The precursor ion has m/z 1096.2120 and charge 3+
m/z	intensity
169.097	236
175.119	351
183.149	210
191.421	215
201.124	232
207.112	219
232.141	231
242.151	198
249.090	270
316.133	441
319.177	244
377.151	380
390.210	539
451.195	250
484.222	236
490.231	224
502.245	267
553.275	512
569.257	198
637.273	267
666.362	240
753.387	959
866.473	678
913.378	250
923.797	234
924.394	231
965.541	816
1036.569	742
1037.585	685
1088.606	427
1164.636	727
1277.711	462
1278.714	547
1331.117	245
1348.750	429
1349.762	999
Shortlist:
#1 M[Oxidation]TQIMFETFTMPAMYVAIQAVLSLYASGR (confidence 95%)
Molecular formula: C148H232N34O42S4
Monoisotopic mass: 3285.5946 Da
Cleavages seen: 16 of 28
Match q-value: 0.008
Precursor neutral mass: 3285.614 Da
Order taken from the database: M1-T2, M5-V16
Assigned peaks:
- 175.119: y1
- 232.141: y2
- 319.177: y3
- 390.210: y4
- 553.275: y5
- 666.362: y6
- 753.387: y7
- 866.473: y8
- 965.541: y9
- 1036.569: y10
- 1164.636: y11
- 1277.711: y12
- 1348.750: y13
- 249.090: b2
- 377.151: b3
- 490.231: b4
- 169.097: int. PA
- 201.124: int. LS
- 242.151: int. QI
- 1278.714: y12 isotope

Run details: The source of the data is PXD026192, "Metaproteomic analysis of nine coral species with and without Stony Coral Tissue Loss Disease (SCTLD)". Recorded for this sample: organism: Pseudodiploria strigosa; material: coral nubbin (tissue with skeleton). The sample was digested using trypsin. The data come from Orbitrap Fusion Lumos.